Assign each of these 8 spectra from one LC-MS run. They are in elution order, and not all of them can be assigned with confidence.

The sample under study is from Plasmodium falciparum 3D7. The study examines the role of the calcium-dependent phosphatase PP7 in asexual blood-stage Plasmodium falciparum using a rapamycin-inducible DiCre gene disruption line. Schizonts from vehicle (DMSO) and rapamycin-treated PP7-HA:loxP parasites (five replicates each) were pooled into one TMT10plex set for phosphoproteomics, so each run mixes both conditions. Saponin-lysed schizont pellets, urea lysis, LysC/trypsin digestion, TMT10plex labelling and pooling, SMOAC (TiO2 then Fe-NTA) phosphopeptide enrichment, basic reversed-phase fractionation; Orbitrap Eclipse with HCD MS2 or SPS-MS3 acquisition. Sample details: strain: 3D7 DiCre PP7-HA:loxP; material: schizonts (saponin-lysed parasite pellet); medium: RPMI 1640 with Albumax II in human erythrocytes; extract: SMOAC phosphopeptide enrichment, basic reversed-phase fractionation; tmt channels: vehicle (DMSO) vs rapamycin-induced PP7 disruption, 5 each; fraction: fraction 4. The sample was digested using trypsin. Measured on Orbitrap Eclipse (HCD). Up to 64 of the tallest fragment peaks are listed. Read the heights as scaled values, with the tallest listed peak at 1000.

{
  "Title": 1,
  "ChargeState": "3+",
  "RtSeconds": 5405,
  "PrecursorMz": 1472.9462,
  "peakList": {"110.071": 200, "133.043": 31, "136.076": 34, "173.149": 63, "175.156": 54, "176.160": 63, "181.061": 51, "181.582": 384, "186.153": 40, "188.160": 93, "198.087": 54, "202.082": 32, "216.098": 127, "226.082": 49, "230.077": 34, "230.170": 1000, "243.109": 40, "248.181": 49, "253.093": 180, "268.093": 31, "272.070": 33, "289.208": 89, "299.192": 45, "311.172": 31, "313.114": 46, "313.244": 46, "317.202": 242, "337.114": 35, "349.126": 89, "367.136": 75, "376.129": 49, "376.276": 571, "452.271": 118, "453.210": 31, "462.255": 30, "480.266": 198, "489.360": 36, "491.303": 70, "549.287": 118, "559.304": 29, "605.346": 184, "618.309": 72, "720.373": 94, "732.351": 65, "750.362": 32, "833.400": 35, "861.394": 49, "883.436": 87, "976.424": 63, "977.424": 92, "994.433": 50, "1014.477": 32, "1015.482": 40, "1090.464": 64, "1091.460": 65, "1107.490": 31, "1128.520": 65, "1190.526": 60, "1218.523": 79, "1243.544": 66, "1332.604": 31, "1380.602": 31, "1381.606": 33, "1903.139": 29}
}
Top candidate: (+229.16)-SYS(+79.97)SNEDNQISQC(+57.02)S(+79.97)QNSSTNTLSIHDNMYDNDK(+229.16) isolated at M+2 - very low; or (+229.16)-SYS(+79.97)SNEDNQISQC(+57.02)SQNSSTNTLS(+79.97)IHDNMYDNDK(+229.16) isolated at M+2 - very low; or (+229.16)-SYS(+79.97)SNEDNQISQC(+57.02)SQNSS(+79.97)TNTLSIHDNMYDNDK(+229.16) isolated at M+2 - very low; or (+229.16)-SYS(+79.97)SNEDNQISQC(+57.02)SQNS(+79.97)STNTLSIHDNMYDNDK(+229.16) isolated at M+2 - very low
What each peak is for the leading candidate:
| m/z | ion |
|---|---|
| 110.071 | H immonium |
| 133.043 | C(cam) immonium |
| 136.076 | Y immonium |
| 230.170 | tag ion |
| 289.208 | a1 |
| 317.202 | b1 |
| 367.136 | int. HDN |
| 376.129 | int. SQC(+57.02) |
| 376.276 | y1 |
| 452.271 | a2 |
| 453.210 | int. SIHD |
| 462.255 | b2-H2O |
| 480.266 | b2 |
| 491.303 | y2 |
| 549.287 | b3-H3PO4 |
| 605.346 | y3 |
| 720.373 | y4 |
| 750.362 | b5-H3PO4 |
| 883.436 | y5 |
| 994.433 | b7-H3PO4 |
| 1014.477 | y6 |
| 1015.482 | y6+i |
| 1128.520 | y7 |
| 1243.544 | y8 |
| 1380.602 | y9 |
| 1381.606 | y9+i |

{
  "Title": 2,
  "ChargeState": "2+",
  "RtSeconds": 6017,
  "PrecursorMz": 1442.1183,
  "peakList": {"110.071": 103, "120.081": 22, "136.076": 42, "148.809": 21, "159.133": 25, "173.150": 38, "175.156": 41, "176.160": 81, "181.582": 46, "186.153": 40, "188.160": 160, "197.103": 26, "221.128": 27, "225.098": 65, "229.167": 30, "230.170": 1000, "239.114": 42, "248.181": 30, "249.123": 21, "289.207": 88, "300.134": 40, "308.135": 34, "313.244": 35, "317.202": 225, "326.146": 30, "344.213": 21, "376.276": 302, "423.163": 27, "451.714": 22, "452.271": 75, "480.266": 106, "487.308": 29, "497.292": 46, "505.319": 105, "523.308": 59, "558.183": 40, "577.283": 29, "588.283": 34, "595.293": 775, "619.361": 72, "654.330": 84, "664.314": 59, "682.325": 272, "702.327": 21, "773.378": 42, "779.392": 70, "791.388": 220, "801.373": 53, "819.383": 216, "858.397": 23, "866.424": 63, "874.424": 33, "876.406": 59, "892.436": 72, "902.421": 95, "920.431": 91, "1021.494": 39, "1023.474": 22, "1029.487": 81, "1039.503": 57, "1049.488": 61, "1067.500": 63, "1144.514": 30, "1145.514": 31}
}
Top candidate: (+229.16)-SYDSHTFIES(+79.97)FDDYSC(+57.02)NEK(+229.16) isolated at M+1 - very high
Bond coverage: 14 of 18; Organism: Plasmodium falciparum; Residues whose order the peaks leave open: I8-D12
What each peak is:
| m/z | ion |
|---|---|
| 110.071 | H immonium |
| 120.081 | F immonium |
| 136.076 | Y immonium |
| 197.103 | int. SH-CO |
| 221.128 | int. TF-CO |
| 225.098 | int. SH |
| 230.170 | tag ion |
| 239.114 | int. HT |
| 249.123 | int. TF |
| 289.207 | a1 |
| 308.135 | int. SHT-H2O |
| 317.202 | b1 |
| 326.146 | int. SHT |
| 376.276 | y1 |
| 452.271 | a2 |
| 480.266 | b2 |
| 487.308 | y2-H2O |
| 505.319 | y2 |
| 577.283 | b3-H2O |
| 595.293 | b3 |
| 619.361 | y3 |
| 654.330 | a4 |
| 664.314 | b4-H2O |
| 682.325 | b4 |
| 779.392 | y4 |
| 791.388 | a5 |
| 801.373 | b5-H2O |
| 819.383 | b5 |
| 866.424 | y5 |
| 892.436 | a6 |
| 902.421 | b6-H2O |
| 920.431 | b6 |
| 1029.487 | y6 |
| 1039.503 | a7 |
| 1049.488 | b7-H2O |
| 1067.500 | b7 |
| 1144.514 | y7 |
| 1145.514 | y7+i |

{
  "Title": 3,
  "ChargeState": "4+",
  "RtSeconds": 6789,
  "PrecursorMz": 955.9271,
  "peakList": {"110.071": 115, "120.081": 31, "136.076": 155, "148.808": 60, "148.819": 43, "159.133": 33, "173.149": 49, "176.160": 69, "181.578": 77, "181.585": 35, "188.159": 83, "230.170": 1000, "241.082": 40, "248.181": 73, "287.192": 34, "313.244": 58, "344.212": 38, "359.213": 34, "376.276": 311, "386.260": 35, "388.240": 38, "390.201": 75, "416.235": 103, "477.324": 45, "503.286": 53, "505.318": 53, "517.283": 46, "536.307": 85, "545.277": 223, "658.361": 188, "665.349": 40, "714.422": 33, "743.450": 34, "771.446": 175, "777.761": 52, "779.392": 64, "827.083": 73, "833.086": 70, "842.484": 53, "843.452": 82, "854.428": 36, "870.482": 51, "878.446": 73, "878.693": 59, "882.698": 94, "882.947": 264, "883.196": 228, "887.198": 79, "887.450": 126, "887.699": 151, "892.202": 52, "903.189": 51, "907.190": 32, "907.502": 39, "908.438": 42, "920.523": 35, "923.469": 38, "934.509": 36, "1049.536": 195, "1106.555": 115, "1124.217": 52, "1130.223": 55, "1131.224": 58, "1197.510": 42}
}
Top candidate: (+229.16)-GEELLYDGIYK(+229.16)VS(+79.97)RS(+79.97)NT(+79.97)C(+57.02)EENEC(+57.02)K(+229.16) - moderate; or (+229.16)-GEELLYDGIY(+79.97)K(+229.16)VS(+79.97)RS(+79.97)NTC(+57.02)EENEC(+57.02)K(+229.16) - very low; or (+229.16)-GEELLYDGIY(+79.97)K(+229.16)VSRS(+79.97)NT(+79.97)C(+57.02)EENEC(+57.02)K(+229.16) - very low; or (+229.16)-GEELLYDGIY(+79.97)K(+229.16)VS(+79.97)RSNT(+79.97)C(+57.02)EENEC(+57.02)K(+229.16) - very low
Organism: Plasmodium falciparum
What each peak is for the leading candidate:
| m/z | ion |
|---|---|
| 136.076 | Y immonium |
| 230.170 | tag ion |
| 287.192 | b1 |
| 376.276 | y1 |
| 388.240 | a2 |
| 390.201 | y4^2 |
| 416.235 | b2 |
| 517.283 | a3 |
| 536.307 | y2 |
| 545.277 | b3 |
| 658.361 | b4 |
| 665.349 | y3 |
| 743.450 | a5 |
| 771.446 | b5 |
| 779.392 | y4 |
| 870.482 | b11^2 |
| 908.438 | y5 |
| 934.509 | b6 |
| 1049.536 | b7 |
| 1106.555 | b8 |
| 1197.510 | y7 |

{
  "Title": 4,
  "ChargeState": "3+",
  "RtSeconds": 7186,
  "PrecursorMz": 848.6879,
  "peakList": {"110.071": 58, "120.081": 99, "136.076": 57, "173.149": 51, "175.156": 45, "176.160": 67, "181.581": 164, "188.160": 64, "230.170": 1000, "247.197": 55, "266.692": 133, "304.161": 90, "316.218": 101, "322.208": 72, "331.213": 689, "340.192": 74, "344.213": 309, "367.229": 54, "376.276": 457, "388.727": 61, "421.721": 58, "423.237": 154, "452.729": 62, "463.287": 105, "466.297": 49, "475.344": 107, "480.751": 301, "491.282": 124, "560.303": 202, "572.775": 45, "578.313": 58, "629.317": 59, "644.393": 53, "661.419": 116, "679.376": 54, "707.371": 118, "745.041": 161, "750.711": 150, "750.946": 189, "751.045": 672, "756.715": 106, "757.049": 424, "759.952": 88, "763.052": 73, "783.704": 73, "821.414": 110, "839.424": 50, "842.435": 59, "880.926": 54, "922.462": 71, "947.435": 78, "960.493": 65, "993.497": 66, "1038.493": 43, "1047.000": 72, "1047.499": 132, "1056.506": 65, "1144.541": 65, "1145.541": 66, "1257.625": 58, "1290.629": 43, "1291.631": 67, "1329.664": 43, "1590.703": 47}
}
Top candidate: (+229.16)-NFSFNT(+79.97)ALS(+79.97)DDS(+79.97)DERK(+229.16) - high; or (+229.16)-NFS(+79.97)FNTALS(+79.97)DDS(+79.97)DERK(+229.16) - very low
Bond coverage: 8 of 15; Organism: Plasmodium falciparum; Residues whose order the peaks leave open: F4-N5, T6-S12
What each peak is for the leading candidate:
| m/z | ion |
|---|---|
| 120.081 | F immonium |
| 230.170 | tag ion |
| 266.692 | y2^2 |
| 316.218 | a1 |
| 322.208 | y3-H2O^2 |
| 331.213 | y3^2 |
| 344.213 | b1 |
| 376.276 | y1 |
| 388.727 | y4^2 |
| 423.237 | y5-H3PO4^2 |
| 463.287 | a2 |
| 480.751 | y6-H3PO4^2 |
| 491.282 | b2 |
| 560.303 | b3-H2O |
| 578.313 | b3 |
| 644.393 | y3-NH3 |
| 661.419 | y3 |
| 707.371 | b4-H2O |
| 821.414 | b5-H2O |
| 839.424 | b5 |
| 922.462 | b6-H3PO4 |
| 960.493 | y6-H3PO4 |
| 993.497 | b7-H3PO4 |

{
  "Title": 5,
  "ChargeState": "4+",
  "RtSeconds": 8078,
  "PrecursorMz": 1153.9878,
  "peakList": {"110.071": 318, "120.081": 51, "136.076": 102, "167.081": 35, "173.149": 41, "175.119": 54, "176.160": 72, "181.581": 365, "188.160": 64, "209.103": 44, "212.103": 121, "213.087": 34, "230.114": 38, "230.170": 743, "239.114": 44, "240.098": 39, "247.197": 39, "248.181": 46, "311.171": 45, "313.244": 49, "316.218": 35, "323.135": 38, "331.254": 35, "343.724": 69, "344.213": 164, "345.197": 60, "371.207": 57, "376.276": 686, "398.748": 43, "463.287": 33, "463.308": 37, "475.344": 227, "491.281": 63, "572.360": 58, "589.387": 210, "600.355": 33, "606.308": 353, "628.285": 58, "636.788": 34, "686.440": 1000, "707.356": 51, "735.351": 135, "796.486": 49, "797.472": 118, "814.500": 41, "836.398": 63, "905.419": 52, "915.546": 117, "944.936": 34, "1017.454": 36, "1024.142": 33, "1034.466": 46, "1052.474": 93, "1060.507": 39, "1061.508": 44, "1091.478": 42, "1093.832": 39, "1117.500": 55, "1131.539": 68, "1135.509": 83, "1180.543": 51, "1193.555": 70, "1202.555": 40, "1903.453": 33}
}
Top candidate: (+229.16)-NFDETSET(+79.97)HAESATRPFGVDGYS(+79.97)S(+79.97)ES(+79.97)FSITQPNVK(+229.16) - very low; or (+229.16)-NFDETS(+79.97)ETHAESATRPFGVDGYS(+79.97)S(+79.97)ES(+79.97)FSITQPNVK(+229.16) - very low; or (+229.16)-NFDETSET(+79.97)HAESATRPFGVDGY(+79.97)SS(+79.97)ES(+79.97)FSITQPNVK(+229.16) - very low; or (+229.16)-NFDETSET(+79.97)HAESATRPFGVDGY(+79.97)S(+79.97)SES(+79.97)FSITQPNVK(+229.16) - very low
What each peak is for the leading candidate:
| m/z | ion |
|---|---|
| 110.071 | H immonium |
| 120.081 | F immonium |
| 136.076 | Y immonium |
| 209.103 | int. HA |
| 212.103 | int. PN |
| 230.114 | int. TQ |
| 230.170 | tag ion |
| 311.171 | int. PNV |
| 316.218 | a1 |
| 343.724 | y4^2 |
| 344.213 | b1 |
| 376.276 | y1 |
| 463.287 | a2 |
| 475.344 | y2 |
| 491.281 | b2 |
| 572.360 | y3-NH3 |
| 589.387 | y3 |
| 606.308 | b3 |
| 636.788 | b9-H3PO4^2 |
| 686.440 | y4 |
| 707.356 | a4 |
| 735.351 | b4 |
| 797.472 | y5-NH3 |
| 814.500 | y5 |
| 836.398 | b5 |
| 905.419 | b6-H2O |
| 915.546 | y6 |
| 1034.466 | b7-H2O |
| 1052.474 | b7 |
| 1135.509 | b8-H3PO4 |

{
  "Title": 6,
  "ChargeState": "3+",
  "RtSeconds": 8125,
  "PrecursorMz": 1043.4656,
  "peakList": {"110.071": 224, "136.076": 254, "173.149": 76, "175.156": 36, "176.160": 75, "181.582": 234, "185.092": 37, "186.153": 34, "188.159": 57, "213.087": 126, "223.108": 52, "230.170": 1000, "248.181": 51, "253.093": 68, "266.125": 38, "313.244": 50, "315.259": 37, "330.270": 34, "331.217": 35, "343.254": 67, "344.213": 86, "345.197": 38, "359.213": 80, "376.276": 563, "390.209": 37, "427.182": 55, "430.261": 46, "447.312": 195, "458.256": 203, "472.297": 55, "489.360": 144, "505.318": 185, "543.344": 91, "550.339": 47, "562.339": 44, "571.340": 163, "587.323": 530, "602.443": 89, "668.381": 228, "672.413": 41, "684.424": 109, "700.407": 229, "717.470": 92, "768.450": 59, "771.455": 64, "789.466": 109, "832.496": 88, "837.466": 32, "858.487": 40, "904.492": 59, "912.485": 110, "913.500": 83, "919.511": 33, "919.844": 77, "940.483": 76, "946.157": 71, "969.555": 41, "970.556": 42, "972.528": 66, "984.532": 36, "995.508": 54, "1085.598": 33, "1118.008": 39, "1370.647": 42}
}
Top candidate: (+229.16)-NNILSSNLS(+79.97)AS(+79.97)LS(+79.97)C(+57.02)NDHDDILK(+229.16) - high
Bond coverage: 13 of 21; Organism: Plasmodium falciparum; Residues whose order the peaks leave open: L8-D16
What each peak is:
| m/z | ion |
|---|---|
| 110.071 | H immonium |
| 230.170 | tag ion |
| 344.213 | b1 |
| 376.276 | y1 |
| 430.261 | a2 |
| 458.256 | b2 |
| 489.360 | y2 |
| 543.344 | a3 |
| 571.340 | b3 |
| 602.443 | y3 |
| 684.424 | b4 |
| 717.470 | y4 |
| 771.455 | b5 |
| 832.496 | y5 |
| 858.487 | b6 |
| 969.555 | y6 |
| 970.556 | y6+i |
| 972.528 | b7 |

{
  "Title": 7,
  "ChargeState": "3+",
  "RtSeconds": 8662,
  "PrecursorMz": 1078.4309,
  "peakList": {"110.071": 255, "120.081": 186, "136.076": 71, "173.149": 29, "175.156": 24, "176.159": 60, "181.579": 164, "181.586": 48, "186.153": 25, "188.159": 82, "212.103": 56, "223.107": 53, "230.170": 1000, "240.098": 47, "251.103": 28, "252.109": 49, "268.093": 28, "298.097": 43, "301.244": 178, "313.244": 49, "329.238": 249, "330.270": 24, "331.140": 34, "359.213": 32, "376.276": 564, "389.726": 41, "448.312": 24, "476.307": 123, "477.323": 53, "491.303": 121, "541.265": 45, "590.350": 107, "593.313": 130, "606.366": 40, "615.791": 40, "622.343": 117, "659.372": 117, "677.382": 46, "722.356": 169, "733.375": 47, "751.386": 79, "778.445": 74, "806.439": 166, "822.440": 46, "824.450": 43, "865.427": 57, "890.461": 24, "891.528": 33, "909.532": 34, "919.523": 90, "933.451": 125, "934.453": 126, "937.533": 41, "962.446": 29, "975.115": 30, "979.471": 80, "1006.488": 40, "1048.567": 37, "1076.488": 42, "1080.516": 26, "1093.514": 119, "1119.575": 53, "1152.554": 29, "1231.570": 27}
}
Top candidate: (+229.16)-VFNSFLES(+79.97)S(+79.97)ES(+79.97)FC(+57.02)HNNNEMDK(+229.16) - moderate
What each peak is:
| m/z | ion |
|---|---|
| 110.071 | H immonium |
| 120.081 | F immonium |
| 230.170 | tag ion |
| 252.109 | int. HN |
| 298.097 | int. C(+57.02)H |
| 301.244 | a1 |
| 329.238 | b1 |
| 376.276 | y1 |
| 448.312 | a2 |
| 476.307 | b2 |
| 491.303 | y2 |
| 590.350 | b3 |
| 615.791 | y8^2 |
| 622.343 | y3 |
| 659.372 | b4-H2O |
| 677.382 | b4 |
| 733.375 | y4-H2O |
| 751.386 | y4 |
| 806.439 | b5-H2O |
| 824.450 | b5 |
| 865.427 | y5 |
| 919.523 | b6-H2O |
| 937.533 | b6 |
| 962.446 | y6-NH3 |
| 979.471 | y6 |
| 1048.567 | b7-H2O |
| 1076.488 | y7-NH3 |
| 1093.514 | y7 |

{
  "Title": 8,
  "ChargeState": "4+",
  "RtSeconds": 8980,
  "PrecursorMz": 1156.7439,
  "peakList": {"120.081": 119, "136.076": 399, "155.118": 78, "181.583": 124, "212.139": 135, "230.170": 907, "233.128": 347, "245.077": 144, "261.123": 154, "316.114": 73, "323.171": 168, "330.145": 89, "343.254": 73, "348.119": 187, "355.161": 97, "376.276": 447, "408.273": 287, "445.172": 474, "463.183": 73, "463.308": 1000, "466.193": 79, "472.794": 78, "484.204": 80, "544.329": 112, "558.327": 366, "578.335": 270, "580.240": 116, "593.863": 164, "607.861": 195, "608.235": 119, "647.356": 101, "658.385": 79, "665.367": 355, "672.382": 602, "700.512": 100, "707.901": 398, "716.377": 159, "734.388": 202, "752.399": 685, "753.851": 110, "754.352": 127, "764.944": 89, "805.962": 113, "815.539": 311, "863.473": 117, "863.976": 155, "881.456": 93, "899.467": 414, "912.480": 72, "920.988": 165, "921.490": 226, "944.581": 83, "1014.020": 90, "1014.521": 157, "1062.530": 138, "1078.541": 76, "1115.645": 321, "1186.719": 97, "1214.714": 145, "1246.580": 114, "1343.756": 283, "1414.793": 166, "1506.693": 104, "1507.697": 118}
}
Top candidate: (+229.16)-LK(+229.16)DEGNVEALT(+79.97)DDGEEGS(+79.97)INEADPYS(+79.97)DYFSSDSK(+229.16) - high
Bond coverage: 15 of 33; Organism: Plasmodium falciparum; Residues whose order the peaks leave open: G5-N6, L10-D27
What each peak is:
| m/z | ion |
|---|---|
| 120.081 | F immonium |
| 136.076 | Y immonium |
| 230.170 | tag ion |
| 233.128 | int. PY-CO |
| 245.077 | int. DE |
| 261.123 | int. PY |
| 316.114 | int. GEE |
| 343.254 | b1 |
| 376.276 | y1 |
| 408.273 | b3^2 |
| 463.308 | y2 |
| 472.794 | b4^2 |
| 558.327 | b6^2 |
| 578.335 | y3 |
| 607.861 | b7^2 |
| 647.356 | y4-H2O |
| 665.367 | y4 |
| 672.382 | b8^2 |
| 700.512 | b2 |
| 707.901 | b9^2 |
| 734.388 | y5-H2O |
| 752.399 | y5 |
| 753.851 | y11-H3PO4^2 |
| 754.352 | y11-H3PO4^2+i |
| 805.962 | b11-H3PO4^2 |
| 815.539 | b3 |
| 863.473 | b12-H3PO4^2 |
| 863.976 | b12-H3PO4^2+i |
| 881.456 | y6-H2O |
| 899.467 | y6 |
| 920.988 | b13-H3PO4^2 |
| 921.490 | b13-H3PO4^2+i |
| 944.581 | b4 |
| 1014.020 | b15-H3PO4^2 |
| 1014.521 | b15-H3PO4^2+i |
| 1062.530 | y7 |
| 1078.541 | b16-H3PO4^2 |
| 1115.645 | b6 |
| 1186.719 | a7 |
| 1214.714 | b7 |
| 1246.580 | y9-H3PO4 |
| 1343.756 | b8 |
| 1414.793 | b9 |
| 1506.693 | y11-H3PO4 |
| 1507.697 | y11-H3PO4+i |